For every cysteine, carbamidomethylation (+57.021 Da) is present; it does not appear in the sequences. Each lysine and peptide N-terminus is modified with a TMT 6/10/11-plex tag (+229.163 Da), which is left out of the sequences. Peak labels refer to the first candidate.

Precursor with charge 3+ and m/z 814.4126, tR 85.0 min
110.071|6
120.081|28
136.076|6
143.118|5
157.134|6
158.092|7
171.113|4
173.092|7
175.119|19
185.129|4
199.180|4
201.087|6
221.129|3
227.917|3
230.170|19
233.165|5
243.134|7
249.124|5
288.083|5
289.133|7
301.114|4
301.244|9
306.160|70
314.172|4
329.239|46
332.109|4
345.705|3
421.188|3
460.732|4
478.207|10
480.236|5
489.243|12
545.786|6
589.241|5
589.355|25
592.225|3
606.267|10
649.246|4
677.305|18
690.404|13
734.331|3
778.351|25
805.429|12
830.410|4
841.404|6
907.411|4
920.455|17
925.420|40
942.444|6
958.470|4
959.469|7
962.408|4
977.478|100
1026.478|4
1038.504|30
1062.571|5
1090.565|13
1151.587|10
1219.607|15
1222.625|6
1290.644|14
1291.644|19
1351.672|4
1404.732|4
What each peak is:
m/z 120.081: imm. F
m/z 136.076: imm. Y
m/z 143.118: int. GL-CO
m/z 157.134: int. AI-CO
m/z 158.092: y1-NH3
m/z 171.113: int. GL
m/z 173.092: int. TA
m/z 175.119: y1
m/z 185.129: int. AI
m/z 201.087: int. EA
m/z 221.129: int. FT-CO
m/z 230.170: tag ion
m/z 243.134: int. LE
m/z 249.124: int. FT
m/z 288.083: int. DDG
m/z 289.133: y2-NH3
m/z 301.114: int. QGD
m/z 301.244: a1
m/z 306.160: y2
m/z 314.172: int. LEA
m/z 329.239: b1
m/z 332.109: int. TDD
m/z 421.188: y3
m/z 478.207: y4
m/z 589.241: y5-NH3
m/z 589.355: b3
m/z 592.225: int. PYTDD
m/z 606.267: y5
m/z 649.246: int. PYTDDG
m/z 677.305: y6
m/z 690.404: b4
m/z 778.351: y7
m/z 805.429: b5
m/z 907.411: y8-H2O
m/z 920.455: b6
m/z 925.420: y8
m/z 959.469: b7-H2O
m/z 977.478: b7
m/z 1038.504: y9
m/z 1062.571: a8
m/z 1090.565: b8
m/z 1151.587: y10
m/z 1219.607: b9
m/z 1222.625: y11
m/z 1290.644: b10
m/z 1291.644: b10 isotope
m/z 1351.672: y12
Proposed peptides:
1) VPYTDDGLEAIIFTAQGDMR: 0.99
PTMs: only the fixed ones
Calculated mass: 2440.2147 Da
Error: +0.5 ppm
Matched intensity: 89%
Bonds covered: 18 of 19
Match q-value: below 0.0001
Protein: Replication factor C subunit 2 (RFC2, P35250)
Residues: 211-230
Taxon: Homo sapiens
Precursor neutral mass: 2440.216 Da
Residues the ladder does not order: P2-Y3

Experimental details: The sample was prepared from Homo sapiens. The sample: strain: HEK293; material: cell lysate; treatment: anti-myc co-immunoprecipitation (PMP22 bait); extract: anti-myc immunoprecipitate; method: TMT 6-plex, MudPIT LC-MS/MS. Proteins were proteolysed with trypsin. Precursors were fragmented using HCD.